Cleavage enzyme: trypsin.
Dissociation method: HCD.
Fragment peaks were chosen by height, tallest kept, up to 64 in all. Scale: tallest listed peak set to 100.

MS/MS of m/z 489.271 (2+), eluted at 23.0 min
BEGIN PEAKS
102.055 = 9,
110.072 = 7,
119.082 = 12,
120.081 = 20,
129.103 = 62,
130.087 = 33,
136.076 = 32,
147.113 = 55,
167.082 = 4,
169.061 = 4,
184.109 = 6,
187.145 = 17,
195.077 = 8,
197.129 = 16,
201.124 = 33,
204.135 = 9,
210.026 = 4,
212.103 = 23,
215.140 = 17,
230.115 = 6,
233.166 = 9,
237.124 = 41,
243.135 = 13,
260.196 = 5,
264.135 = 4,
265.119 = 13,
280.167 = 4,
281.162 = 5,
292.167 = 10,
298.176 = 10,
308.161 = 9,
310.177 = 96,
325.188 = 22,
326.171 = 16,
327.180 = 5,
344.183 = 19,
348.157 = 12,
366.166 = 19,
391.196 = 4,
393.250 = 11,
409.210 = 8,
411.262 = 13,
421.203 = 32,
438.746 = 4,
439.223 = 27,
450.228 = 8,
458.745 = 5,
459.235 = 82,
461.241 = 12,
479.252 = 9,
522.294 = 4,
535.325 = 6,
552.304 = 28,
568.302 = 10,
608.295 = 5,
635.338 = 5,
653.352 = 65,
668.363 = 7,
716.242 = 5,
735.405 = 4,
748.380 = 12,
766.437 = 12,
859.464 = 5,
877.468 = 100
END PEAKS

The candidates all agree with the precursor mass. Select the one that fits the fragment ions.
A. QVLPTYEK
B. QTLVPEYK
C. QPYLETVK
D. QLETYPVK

Option B.

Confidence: 99%
Ions assigned:
147.113: y1
310.177: y2
439.223: y3
635.338: y5
230.115: b2
668.363: b6
129.103: y1-H2O
130.087: y1-NH3
292.167: y2-H2O
421.203: y3-H2O
212.103: b2-H2O
325.188: b3-H2O
326.171: b3-NH3
522.294: b5-NH3
411.262: TLVP internal
102.055: E immonium
136.076: Y immonium